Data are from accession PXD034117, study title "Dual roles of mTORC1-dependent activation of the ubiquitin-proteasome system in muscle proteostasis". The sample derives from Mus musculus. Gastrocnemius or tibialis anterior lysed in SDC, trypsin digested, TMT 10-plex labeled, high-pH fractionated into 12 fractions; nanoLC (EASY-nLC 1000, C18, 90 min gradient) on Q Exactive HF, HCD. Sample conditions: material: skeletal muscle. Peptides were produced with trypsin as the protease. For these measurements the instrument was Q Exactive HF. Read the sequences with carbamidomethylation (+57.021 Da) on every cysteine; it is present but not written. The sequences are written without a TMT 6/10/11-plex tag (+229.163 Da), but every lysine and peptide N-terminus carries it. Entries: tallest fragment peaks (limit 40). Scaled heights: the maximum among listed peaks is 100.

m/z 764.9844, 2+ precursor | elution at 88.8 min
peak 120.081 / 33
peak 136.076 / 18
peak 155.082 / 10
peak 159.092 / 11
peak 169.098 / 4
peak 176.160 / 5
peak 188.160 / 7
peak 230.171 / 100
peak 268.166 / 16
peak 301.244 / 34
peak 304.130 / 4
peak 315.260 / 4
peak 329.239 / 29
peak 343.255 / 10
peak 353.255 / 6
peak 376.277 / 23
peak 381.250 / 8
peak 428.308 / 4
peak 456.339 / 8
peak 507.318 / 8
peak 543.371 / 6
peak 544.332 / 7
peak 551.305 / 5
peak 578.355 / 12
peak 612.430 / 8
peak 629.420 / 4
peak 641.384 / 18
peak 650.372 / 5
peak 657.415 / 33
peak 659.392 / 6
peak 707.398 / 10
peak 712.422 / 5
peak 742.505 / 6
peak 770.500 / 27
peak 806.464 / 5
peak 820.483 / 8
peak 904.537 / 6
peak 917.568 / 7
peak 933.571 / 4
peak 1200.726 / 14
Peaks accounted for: 376.277 -> y1 +K, 507.318 -> y2 +M, 578.355 -> y3 +A, 707.398 -> y4 +E, 820.483 -> y5 +L, 933.571 -> y6 +L, 1200.726 -> y9 +PGL, 329.239 -> b1 +V, 301.244 -> a1, 268.166 -> internal PGL, 381.250 -> internal PGLL, 230.171 -> whole tag
Top hit: VPGLLLEAMK
Probability: 0.99
Modifications: only the fixed ones | Elemental formula: C65[13C]8H127N13[15N]2O17S | Theoretical neutral mass: 1527.9464 Da | Precursor mass error: +5.1 ppm | Explained intensity: 50% | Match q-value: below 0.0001 | Taxon: Mus musculus | Order not fixed by the main ion series: P2-L4